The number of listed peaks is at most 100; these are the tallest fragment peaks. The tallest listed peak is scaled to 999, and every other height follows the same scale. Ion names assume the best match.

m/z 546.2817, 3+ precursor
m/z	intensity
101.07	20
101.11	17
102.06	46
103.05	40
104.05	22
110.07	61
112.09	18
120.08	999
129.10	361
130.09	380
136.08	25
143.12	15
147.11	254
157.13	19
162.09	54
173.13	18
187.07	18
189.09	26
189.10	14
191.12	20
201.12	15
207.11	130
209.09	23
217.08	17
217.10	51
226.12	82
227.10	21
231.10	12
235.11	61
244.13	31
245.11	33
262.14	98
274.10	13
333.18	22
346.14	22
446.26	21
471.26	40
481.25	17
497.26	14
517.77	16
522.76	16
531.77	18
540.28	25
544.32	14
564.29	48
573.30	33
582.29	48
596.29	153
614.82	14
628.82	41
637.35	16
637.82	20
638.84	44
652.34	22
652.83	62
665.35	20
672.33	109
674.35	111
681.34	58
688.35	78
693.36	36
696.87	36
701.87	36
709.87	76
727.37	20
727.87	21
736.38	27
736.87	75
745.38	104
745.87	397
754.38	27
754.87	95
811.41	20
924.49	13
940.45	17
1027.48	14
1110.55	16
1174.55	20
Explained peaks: y1 +K (147.11) | y2 +D (262.14) | y3 +A (333.18) | y4 +L (446.26) | y9++ (544.32) | y11++ +GE (637.35) | y12++ +E (701.87) | y13++ +S (745.38) | y13+++ (497.26) | b2 +FS (235.11) | b8++ (481.25) | b9++ +T (531.77) | b10++ +E (596.29) | b11++ +L (652.83) | b12++ +A (688.35) | b13++ +D (745.87) | y1-H2O (129.10) | y1-NH3 (130.09) | y2-H2O (244.13) | y2-NH3 (245.11) | y12-NH3++ (693.36) | y13-H2O++ (736.38) | b2-H2O (217.10) | b3-H2O (346.14) | b10-NH3 (1174.55) | a2 (207.11) | prec-H2O+++ (540.28) | int EG (187.07) | int SE-CO (189.09) | int SE (217.08) | int TE (231.10) | int SEG (274.10) | K immonium (101.11) | E immonium (102.06) | R-NH3 immonium (112.09) | F immonium (120.08)
Potential peptides:
* FSEGERVRTELADK | very strong, 99%
Chemical formula: C69H113N21O25; Theoretical neutral mass: 1635.8216 Da; Intensity explained: 71%; Bond coverage: 10 of 13; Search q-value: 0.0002; Source protein: Myosin-9 (Myh9, Q8VDD5); Protein positions: 1261-1274; Organism: Mus musculus; Measured neutral mass: 1635.823 Da; Order taken from the database: G4-E5, R6-R8

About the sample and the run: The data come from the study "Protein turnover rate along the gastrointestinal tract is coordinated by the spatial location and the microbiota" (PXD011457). Organism(s): Mus musculus. The sample: fraction: SAX fraction pH 11. The peptides come from proteins digested with trypsin. Fragmentation = HCD.